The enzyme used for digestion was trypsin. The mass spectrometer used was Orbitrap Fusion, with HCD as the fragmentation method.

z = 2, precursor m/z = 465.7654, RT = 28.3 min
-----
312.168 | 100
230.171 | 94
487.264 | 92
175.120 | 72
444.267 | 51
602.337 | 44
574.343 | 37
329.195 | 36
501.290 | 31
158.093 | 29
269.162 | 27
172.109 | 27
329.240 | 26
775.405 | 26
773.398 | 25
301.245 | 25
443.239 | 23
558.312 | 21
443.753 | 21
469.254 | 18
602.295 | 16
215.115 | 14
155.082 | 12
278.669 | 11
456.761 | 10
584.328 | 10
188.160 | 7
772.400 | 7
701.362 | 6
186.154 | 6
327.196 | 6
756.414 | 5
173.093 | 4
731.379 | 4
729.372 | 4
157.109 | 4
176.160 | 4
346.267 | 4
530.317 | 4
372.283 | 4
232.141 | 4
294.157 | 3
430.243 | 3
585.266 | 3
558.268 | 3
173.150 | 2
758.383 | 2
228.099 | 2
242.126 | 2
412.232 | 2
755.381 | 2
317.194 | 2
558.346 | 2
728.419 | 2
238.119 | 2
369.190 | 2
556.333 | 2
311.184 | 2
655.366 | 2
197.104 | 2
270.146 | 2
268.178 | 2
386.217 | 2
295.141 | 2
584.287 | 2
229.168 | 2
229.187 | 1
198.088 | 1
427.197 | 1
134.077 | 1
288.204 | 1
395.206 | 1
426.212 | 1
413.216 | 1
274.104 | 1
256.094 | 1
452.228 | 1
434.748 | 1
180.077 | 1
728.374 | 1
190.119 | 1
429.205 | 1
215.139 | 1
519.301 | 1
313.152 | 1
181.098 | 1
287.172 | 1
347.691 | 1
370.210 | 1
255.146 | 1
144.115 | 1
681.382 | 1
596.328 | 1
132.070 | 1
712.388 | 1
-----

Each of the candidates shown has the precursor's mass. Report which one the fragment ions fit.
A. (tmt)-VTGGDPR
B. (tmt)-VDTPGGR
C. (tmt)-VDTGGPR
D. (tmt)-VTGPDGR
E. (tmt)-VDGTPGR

The answer is (tmt)-VDGTPGR, option E. The matched b and y ions number 4 for A, 8 for B, 9 for C, 5 for D and 11 for E.

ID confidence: 0.99
Annotation:
175.120 y1
232.141 y2
329.195 y3
430.243 y4
487.264 y5
602.295 y6
329.240 b1
444.267 b2
501.290 b3
602.337 b4
756.414 b6
157.109 y1-18
158.093 y1-17
215.115 y2-17
311.184 y3-18
312.168 y3-17
412.232 y4-18
413.216 y4-17
469.254 y5-18
584.287 y6-18
585.266 y6-17
584.328 b4-18
681.382 b5-18
301.245 a1
574.343 a4
728.419 a6
456.761 precursor-18^2+
155.082 internal PG
256.094 internal DGT-18
274.104 internal DGT
313.152 internal GTPG
230.171 cleaved tag